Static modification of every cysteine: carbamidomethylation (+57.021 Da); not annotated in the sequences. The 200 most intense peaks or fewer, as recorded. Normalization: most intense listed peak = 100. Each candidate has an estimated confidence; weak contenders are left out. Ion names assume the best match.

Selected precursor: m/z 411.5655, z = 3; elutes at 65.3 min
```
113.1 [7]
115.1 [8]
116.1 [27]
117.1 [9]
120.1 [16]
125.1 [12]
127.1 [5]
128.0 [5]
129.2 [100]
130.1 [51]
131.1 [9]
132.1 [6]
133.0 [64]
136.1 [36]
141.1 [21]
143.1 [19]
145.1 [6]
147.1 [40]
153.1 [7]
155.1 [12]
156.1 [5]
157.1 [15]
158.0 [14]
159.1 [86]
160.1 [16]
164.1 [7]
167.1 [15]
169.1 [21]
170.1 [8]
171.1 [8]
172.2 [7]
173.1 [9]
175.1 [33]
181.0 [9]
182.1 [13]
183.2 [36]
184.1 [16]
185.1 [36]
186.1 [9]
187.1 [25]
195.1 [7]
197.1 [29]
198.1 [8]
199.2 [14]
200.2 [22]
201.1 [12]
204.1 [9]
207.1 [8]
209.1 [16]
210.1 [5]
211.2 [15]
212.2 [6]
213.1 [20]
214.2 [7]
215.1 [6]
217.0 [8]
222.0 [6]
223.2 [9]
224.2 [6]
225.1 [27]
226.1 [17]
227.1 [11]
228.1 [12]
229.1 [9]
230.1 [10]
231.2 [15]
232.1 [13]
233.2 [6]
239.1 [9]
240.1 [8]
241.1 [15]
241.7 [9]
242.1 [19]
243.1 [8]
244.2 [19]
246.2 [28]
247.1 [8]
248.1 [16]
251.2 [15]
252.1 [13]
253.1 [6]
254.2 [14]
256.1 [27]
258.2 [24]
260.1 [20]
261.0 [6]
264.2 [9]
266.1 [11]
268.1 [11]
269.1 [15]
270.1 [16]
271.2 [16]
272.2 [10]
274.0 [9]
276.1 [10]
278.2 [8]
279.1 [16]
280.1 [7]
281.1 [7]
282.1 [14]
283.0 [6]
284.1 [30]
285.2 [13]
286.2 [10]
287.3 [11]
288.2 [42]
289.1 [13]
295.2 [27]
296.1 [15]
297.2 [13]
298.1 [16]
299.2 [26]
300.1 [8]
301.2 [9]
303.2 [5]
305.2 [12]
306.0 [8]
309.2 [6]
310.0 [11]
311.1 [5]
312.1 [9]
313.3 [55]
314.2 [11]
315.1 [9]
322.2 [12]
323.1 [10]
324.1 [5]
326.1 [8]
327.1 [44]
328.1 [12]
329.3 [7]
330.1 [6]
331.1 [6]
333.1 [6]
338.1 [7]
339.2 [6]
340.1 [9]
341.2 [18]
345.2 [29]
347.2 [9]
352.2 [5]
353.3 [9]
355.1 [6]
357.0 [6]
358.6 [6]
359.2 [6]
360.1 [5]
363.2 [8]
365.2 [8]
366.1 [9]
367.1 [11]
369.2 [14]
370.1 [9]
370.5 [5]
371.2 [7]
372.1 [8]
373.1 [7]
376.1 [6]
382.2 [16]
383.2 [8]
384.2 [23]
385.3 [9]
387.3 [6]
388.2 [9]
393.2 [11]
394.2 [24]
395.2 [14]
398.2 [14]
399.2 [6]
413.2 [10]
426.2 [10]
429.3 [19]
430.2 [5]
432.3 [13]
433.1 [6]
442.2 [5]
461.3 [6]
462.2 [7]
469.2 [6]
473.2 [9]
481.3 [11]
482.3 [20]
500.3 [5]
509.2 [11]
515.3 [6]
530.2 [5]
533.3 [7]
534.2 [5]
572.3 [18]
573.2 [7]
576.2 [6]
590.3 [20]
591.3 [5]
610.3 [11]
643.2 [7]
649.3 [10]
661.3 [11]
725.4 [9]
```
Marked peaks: y1 147.1, y2 246.2, y3 432.3, y4 533.3, y5 590.3, y6 661.3, b2 200.2, b3 313.3, b5 572.3, y1-H2O 129.2, b2-NH3 183.2, imm. W 159.1, b5 13C 573.2, y5 13C 591.3
Potential peptides:
#1 KAIVCAGTWVK (very strong)
Mods: only the fixed ones
Molecular formula: C56H93N15O14S
Bond coverage: 8 of 10
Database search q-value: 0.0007
Protein: N-methyl-L-tryptophan oxidase (solA, P58523)
Residues: 195-205
Observed mass: 1231.675 Da

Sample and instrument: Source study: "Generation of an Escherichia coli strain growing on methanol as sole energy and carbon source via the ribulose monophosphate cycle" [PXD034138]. The sample was obtained from Escherichia coli. Experimental condition: material: cells. Digestion protease: trypsin. MS used: Orbitrap Fusion Lumos. Fragments were measured at unit resolution, so match them within 0.5 m/z.